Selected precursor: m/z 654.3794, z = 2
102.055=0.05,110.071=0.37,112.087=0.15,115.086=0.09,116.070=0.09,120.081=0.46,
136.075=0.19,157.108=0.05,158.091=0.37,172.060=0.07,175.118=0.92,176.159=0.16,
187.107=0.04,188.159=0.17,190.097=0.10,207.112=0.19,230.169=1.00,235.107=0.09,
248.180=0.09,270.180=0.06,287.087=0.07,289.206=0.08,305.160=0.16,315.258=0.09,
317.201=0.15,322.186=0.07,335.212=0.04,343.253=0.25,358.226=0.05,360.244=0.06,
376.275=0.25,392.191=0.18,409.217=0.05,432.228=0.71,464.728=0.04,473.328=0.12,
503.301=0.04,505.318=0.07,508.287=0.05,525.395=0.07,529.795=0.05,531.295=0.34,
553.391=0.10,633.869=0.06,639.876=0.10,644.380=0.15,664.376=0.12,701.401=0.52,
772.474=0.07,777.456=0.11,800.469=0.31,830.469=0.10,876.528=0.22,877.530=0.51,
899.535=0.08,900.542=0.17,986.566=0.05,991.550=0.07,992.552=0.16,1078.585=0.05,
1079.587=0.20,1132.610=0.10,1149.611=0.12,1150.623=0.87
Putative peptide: (+229.16)-SDVIGVVSFR - confident
Modifications: a TMT 6/10/11-plex tag on the N-terminus | Elemental formula: C56[13C]4H99N14[15N]O17 | Precursor mass error: -0.4 ppm | Explained intensity: 57% | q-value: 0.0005 | Organism: Nematostella vectensis | Residues the ladder does not order: none
Explained peaks: immonium R-NH3 at 112.087, immonium F at 120.081, y1-H2O at 157.108, y1-NH3 at 158.091, y1 at 175.118, int. VS at 187.107, int. SF-CO at 207.112, whole tag at 230.169, int. SF at 235.107, int. VIG at 270.180, a1 at 289.206, y2-NH3 at 305.160, b1 at 317.201, y2 at 322.186, y3-NH3 at 392.191, y3 at 409.217, b2 at 432.228, a3 at 503.301, y4 at 508.287, b3 at 531.295, b4 at 644.380, y6 at 664.376, b5 at 701.401, a6 at 772.474, y7 at 777.456, b6 at 800.469, y8 at 876.528, b7 at 899.535, b8 at 986.566, y9 at 991.550

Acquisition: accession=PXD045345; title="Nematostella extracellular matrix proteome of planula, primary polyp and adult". Sample origin: Nematostella vectensis. Recorded for this sample: material: decellularized mesoglea (extracellular matrix). Enzyme used for proteolysis: trypsin. These spectra were measured on Q Exactive.